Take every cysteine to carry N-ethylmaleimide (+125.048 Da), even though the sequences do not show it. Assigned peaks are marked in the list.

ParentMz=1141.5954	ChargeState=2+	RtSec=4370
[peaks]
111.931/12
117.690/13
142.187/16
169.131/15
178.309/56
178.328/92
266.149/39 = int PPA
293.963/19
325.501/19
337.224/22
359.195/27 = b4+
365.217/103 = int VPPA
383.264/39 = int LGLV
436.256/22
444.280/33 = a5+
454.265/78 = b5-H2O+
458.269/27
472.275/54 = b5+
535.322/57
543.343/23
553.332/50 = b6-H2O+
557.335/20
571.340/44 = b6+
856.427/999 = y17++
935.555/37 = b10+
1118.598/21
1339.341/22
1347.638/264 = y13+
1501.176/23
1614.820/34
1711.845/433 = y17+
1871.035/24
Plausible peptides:
1. STLGLVPPAVPSPSTSDESLTAR, 0.60
Precursor neutral mass: 2281.176 Da

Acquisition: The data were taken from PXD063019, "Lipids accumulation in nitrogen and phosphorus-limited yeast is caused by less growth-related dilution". Organisms in this study: Yarrowia lipolytica and Rhodotorula toruloides. Conditions of this sample: strain: IFO0880; material: cells; method: label-free data-dependent acquisition, Orbitrap Fusion Lumos. Enzyme used for proteolysis: trypsin. Fragmentation technique: HCD.